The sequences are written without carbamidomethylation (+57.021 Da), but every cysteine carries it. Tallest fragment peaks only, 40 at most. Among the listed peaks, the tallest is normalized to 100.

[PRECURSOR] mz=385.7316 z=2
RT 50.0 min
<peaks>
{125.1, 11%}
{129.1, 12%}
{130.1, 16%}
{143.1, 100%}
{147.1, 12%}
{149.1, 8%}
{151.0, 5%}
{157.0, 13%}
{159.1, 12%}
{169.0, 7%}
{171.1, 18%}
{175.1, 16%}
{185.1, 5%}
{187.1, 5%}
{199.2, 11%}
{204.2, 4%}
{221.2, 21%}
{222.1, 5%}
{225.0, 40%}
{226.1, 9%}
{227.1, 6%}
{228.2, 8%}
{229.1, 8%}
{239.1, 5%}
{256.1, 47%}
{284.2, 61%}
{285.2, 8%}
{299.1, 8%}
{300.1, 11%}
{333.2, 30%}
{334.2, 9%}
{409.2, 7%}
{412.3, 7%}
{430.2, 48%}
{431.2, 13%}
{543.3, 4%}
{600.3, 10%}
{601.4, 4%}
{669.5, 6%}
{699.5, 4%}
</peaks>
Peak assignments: 129.1 (y1-H2O) | 130.1 (y1-NH3) | 143.1 (a2) | 147.1 (y1) | 159.1 (imm. W) | 171.1 (b2) | 228.2 (b3) | 333.2 (y2) | 412.3 (y3-H2O) | 430.2 (y3) | 431.2 (y3 isotope) | 543.3 (y4) | 600.3 (y5) | 601.4 (y5 isotope) | 699.5 (y6)
Possible peptides:
#1 AVGLPWK 99%
Formula: C38H59N9O8
Calculated mass: 769.4487 Da
Precursor error: -0.0 ppm
Explained intensity: 47%
Bond coverage: 6 of 6
Protein: Rhodanese domain protein (MSMEI_0752, I7FWY8)
Residues: 128-134
Organism: Mycolicibacterium smegmatis
Measured neutral mass: 769.449 Da
Order not shown by the fragments: none

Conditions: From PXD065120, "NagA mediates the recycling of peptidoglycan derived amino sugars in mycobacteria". Taxonomy: Mycolicibacterium smegmatis. Conditions of this sample: material: whole cells; medium: Middlebrook 7H9; time: mid-exponential phase (OD600 0.8); genotype: wild type. Proteins were subjected to digestion with trypsin. What were the spectra measured on? Orbitrap Fusion. Low-resolution MS/MS; allow 0.5 m/z on fragment masses.